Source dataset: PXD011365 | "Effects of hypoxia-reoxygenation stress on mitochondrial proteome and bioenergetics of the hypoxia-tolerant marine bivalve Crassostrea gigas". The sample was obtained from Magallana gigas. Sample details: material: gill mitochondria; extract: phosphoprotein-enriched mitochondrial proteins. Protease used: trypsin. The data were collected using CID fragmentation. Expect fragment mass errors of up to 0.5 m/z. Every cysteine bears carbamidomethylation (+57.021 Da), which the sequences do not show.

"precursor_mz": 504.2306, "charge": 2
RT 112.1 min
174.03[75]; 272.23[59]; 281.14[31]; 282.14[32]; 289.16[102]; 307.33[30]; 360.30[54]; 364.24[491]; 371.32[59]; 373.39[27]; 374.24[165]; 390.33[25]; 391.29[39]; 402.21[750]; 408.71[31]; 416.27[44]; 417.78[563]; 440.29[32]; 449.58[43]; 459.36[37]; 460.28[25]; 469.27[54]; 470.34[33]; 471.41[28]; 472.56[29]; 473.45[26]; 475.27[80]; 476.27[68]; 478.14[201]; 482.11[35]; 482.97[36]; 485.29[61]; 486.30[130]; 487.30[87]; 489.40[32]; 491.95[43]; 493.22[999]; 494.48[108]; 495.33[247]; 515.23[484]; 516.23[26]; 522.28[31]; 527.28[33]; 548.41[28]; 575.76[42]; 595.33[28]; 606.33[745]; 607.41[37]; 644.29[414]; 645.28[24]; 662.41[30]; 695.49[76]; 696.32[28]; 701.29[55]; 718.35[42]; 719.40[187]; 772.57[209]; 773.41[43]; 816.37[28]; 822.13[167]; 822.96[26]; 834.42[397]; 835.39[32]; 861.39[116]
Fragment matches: 493.22 [y4+], 402.21 [b3+], 606.33 [y5+], 417.78 [y7++], 364.24 [y3+], 515.23 [b4+], 644.29 [b5+], 834.42 [y7+], 495.33 [parent-H2O++], 719.40 [y6+], 374.24 [a3+], 861.39 [b7+], 289.16 [b2+ or y2-H2O+], 475.27 [y4-H2O+], 174.03 [b1+], 701.29 [b6+], 607.41 [y5+ M+1], 835.39 [y7+ M+1], 816.37 [y7-H2O+], 516.23 [b4+ M+1], 645.28 [b5+ M+1]
Proposed peptide: [Acetyl]-MDLIEGCK
Estimated probability: 99%
Lower-ranked matches: -
Mods: acetylation on the N-terminus | Error: +0.3 ppm | Share of listed intensity explained: 72% | Backbone bonds with an ion: 7 of 7 | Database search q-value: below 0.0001 | Protein match: DUF1772 domain-containing protein (A0A8W8HSE0) | Protein's organism: Magallana gigas | Precursor neutral mass: 1006.447 Da | Stretches of unproven order: none